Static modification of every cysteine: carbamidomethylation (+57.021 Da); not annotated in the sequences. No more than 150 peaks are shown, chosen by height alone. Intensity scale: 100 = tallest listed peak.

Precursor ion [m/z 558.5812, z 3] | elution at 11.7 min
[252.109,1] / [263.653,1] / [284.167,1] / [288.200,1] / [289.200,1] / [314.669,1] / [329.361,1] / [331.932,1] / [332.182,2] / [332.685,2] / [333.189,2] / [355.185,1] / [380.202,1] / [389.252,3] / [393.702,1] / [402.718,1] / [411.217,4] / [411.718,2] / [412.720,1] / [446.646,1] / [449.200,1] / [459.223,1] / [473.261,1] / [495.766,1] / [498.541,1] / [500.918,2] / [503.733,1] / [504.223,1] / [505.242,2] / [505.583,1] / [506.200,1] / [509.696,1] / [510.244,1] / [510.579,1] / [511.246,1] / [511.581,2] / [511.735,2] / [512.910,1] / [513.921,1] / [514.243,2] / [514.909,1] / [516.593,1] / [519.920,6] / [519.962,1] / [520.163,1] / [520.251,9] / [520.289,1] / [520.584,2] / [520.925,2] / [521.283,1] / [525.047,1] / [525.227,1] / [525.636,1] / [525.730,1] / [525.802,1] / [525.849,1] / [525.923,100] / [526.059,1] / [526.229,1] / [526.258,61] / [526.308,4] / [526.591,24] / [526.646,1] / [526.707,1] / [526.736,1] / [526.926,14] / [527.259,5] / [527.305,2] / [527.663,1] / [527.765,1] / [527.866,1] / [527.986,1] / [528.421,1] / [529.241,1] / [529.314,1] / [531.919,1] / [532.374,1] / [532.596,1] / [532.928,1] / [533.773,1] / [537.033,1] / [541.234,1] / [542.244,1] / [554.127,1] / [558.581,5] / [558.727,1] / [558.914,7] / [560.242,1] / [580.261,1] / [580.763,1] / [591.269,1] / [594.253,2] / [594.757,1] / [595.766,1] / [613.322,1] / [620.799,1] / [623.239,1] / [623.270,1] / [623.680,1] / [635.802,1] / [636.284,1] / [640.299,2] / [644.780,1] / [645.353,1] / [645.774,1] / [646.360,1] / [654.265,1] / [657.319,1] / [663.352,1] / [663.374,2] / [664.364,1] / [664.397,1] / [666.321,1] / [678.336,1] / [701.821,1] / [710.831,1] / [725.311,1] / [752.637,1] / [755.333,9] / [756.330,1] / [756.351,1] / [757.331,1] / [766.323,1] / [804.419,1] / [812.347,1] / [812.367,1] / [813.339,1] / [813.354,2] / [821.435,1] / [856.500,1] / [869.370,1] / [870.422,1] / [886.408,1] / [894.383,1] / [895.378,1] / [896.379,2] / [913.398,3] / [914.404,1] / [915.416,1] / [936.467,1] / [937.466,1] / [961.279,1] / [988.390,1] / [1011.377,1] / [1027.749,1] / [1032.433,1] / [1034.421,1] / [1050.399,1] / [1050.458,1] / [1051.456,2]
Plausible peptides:
- GS[+79.9663]REEVDGTHHTLR [very strong, 99%]
Mods: phosphorylation on S2
Chemical formula: C64H105N24O27P
Mass error: -6.0 ppm
Backbone bonds with an ion: 6 of 13
Protein match: Caspase recruitment domain-containing protein 11 (CARD11, Q9BXL7)
Interpreted peaks:
mz,ion
263.653,y4++
288.200,y2+
332.182,y5++
389.252,y3+
411.217,y7++
411.718,y7++ 13C
506.200,b9++
525.730,b10-H3PO4++
525.923,precursor-H3PO4+++
526.258,precursor-H3PO4+++ 13C
526.308,y4+
526.591,precursor-H3PO4+++ 13C2
541.234,b5-H3PO4+
558.581,precursor+++
558.914,precursor+++ 13C
594.253,b11-H3PO4++
594.757,b11-H3PO4++ 13C
640.299,b6-H3PO4+
644.780,b12-H3PO4++
645.353,y5-H2O+
663.374,y5+
755.333,b7-H3PO4+
756.330,b7-H3PO4+ 13C
757.331,b7-H3PO4+ 13C2
804.419,y7-NH3+
812.347,b8-H3PO4+
821.435,y7+
913.398,b9-H3PO4+
914.404,b9-H3PO4+ 13C
915.416,b9-H3PO4+ 13C2
936.467,y8+
937.466,y8+ 13C
1011.377,b9+
1050.458,b10-H3PO4+

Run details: The analysed material came from Homo sapiens. Enzymatic digestion was performed using trypsin. The mass spectrometer used for acquisition was autoflex.